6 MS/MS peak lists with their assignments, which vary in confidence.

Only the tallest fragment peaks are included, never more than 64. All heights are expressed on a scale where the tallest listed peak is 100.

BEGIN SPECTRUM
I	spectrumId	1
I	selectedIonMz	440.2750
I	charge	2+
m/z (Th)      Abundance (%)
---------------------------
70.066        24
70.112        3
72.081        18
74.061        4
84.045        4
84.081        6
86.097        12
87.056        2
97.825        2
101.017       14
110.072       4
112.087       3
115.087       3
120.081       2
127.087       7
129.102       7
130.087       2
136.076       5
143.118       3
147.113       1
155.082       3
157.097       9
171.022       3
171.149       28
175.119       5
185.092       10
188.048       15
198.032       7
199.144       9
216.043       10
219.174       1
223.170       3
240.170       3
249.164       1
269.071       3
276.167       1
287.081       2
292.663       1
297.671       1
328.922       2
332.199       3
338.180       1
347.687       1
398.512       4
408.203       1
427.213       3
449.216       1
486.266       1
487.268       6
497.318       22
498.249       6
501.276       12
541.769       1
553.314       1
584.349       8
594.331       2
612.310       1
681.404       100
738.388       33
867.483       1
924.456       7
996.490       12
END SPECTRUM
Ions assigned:
y1+ +K: 147.113
y4+ +PRP: 497.318
y4++: 249.164
y5+ +S: 584.349
y6+ +P: 681.404
b2+ +VV: 199.144
y1-H2O+: 129.102
y1-NH3+: 130.087
y6-H2O++: 332.199
a2+: 171.149
PS-CO internal: 157.097
PS internal: 185.092
imm. P: 70.066
imm. V: 72.081
imm. K-NH3: 84.081
imm. R-NH3: 112.087
Best match: VVPSPRPK, probability 40%

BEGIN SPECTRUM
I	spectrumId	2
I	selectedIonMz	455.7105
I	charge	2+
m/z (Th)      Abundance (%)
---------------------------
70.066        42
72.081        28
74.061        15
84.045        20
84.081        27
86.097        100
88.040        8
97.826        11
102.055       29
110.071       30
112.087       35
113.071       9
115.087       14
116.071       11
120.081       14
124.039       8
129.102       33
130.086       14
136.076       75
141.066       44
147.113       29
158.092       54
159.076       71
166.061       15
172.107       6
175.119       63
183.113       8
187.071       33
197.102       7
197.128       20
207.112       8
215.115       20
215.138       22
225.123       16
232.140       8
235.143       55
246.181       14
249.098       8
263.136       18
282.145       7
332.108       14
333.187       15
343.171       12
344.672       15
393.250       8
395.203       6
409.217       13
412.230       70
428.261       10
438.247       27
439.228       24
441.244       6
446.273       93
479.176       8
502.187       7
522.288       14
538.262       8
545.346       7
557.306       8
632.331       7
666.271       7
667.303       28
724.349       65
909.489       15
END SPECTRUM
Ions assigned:
y1+ +K: 147.113
y2+ +V: 246.181
y3+ +F: 393.250
y4+ +E: 522.288
y6+ +SD: 724.349
b2+ +GE: 187.071
y1-H2O+: 129.102
y1-NH3+: 130.086
a2+: 159.076
imm. V: 72.081
imm. E-H2O: 84.045
imm. K-NH3: 84.081
imm. D: 88.040
imm. E: 102.055
imm. F: 120.081
Best match: GESDEFVK, probability 85%

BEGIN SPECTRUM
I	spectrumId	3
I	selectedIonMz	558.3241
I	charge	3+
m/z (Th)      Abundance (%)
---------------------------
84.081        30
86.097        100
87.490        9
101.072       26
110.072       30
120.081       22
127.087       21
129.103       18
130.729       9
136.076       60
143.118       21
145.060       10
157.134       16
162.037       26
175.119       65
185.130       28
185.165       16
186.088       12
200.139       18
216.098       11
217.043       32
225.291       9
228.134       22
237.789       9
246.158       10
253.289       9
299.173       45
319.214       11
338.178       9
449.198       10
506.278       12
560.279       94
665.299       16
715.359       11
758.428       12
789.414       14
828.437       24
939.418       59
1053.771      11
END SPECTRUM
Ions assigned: no assignments
Best match: not identified

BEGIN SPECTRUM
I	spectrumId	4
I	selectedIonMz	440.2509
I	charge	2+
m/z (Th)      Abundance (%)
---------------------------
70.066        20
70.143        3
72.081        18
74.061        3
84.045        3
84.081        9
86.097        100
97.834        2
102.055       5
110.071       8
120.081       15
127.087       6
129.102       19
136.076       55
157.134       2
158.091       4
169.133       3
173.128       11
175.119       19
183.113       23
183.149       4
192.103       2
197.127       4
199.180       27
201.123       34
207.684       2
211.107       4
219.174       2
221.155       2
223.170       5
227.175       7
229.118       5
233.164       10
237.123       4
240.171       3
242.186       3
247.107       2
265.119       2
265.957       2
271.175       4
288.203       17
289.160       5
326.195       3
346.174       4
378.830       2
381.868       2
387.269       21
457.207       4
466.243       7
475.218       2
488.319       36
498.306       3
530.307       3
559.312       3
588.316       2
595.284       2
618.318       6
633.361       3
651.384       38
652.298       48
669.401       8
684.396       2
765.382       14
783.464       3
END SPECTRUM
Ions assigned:
y1+ +R: 175.119
y2+ +L: 288.203
y3+ +V: 387.269
y4+ +T: 488.319
y5+ +Y: 651.384
y5++: 326.195
b2+ +EV: 229.118
y1-NH3+: 158.091
y2-NH3+: 271.175
b2-H2O+: 211.107
b4-H2O+: 475.218
a1+: 102.055
a2+: 201.123
YT-CO internal: 237.123
YT-H2O internal: 247.107
YT internal: 265.119
imm. V: 72.081
imm. T: 74.061
imm. E-H2O: 84.045
imm. L/I: 86.097
imm. Y: 136.076
Best match: EVYTVLR, probability 85%

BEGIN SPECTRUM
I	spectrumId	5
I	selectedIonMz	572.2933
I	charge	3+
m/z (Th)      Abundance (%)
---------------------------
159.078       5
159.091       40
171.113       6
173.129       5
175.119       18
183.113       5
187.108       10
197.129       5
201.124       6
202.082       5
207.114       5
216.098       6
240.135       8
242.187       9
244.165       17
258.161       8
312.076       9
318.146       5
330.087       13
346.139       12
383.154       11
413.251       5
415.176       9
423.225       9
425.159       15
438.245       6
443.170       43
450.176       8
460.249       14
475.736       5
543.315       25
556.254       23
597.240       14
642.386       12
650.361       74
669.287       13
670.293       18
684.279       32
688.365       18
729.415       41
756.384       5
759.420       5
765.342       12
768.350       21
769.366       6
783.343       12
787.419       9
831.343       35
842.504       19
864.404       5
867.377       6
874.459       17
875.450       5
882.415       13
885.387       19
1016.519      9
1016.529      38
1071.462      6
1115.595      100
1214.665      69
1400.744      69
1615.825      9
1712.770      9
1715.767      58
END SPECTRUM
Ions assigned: no assignments
Best match: none found

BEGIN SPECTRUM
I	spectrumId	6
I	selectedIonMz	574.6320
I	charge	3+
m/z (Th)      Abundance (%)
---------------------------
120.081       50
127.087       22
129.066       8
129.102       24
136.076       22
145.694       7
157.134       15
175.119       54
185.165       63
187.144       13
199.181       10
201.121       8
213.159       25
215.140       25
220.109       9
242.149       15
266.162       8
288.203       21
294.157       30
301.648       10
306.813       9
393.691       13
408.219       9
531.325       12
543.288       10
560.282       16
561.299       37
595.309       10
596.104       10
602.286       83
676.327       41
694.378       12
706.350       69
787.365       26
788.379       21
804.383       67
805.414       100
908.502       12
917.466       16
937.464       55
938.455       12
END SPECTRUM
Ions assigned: no assignments
Best match: no peptide assigned

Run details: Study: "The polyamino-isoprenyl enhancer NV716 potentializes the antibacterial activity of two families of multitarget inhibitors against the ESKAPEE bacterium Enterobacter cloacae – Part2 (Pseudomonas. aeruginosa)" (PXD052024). Organism of origin: Pseudomonas aeruginosa BWHPSA046. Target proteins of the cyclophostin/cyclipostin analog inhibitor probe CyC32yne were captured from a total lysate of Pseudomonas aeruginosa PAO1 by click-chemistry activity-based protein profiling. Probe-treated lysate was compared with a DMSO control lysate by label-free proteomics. Lysate (1 mg/mL) incubated with CyC32yne 200 µM or DMSO overnight; click reaction with desthiobiotin-PEG3-azide; acetone precipitation; streptavidin enrichment; in-gel trypsin digestion; nanoLC-MS/MS on Q Exactive Plus (HCD). Peptides were produced with trypsin as the protease. The peptides were measured on Q Exactive Plus. Fragment m/z values are singly charged equivalents where a charge could be assigned, and as recorded otherwise.